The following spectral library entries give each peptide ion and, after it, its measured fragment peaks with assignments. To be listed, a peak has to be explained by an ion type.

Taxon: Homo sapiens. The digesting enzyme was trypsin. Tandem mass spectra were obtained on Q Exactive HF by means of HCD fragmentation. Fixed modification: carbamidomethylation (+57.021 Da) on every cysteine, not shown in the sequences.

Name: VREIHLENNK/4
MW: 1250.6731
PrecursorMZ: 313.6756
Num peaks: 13
129.1027 691 y1-H2O
130.0857 134 y1-NH3
147.1120 120 y1
239.1506 118 b2-NH3
244.1287 135 y2-NH3
261.1565 121 y2
318.1850 757 b5++
374.7280 180 b6++
384.8760 172 y9+++
439.2487 132 b7++
487.7611 111 b8-NH3++
498.3043 546 b4
635.3616 999 b5
P(correct): 99%

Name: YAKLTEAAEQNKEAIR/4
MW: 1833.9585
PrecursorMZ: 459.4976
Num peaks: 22
136.0758 999 immonium Y
173.0925 92 EA-CO internal
175.1191 358 y1
200.1407 122 AK internal
201.0871 104 EA internal
207.1138 107 a2
288.2039 102 y2
359.2403 138 y3
421.2342 110 y7-NH3++
485.2587 190 y8-H2O++
488.2833 460 y4
494.2638 185 y8++
529.7821 345 y9++
565.3007 286 y10++
616.3756 122 y5
620.8168 98 y11-H2O++
629.8232 107 y11++
680.3465 192 y12++
730.4259 178 y6
736.8970 184 y13++
858.4865 153 y7
987.5132 93 y8
P(correct): 99%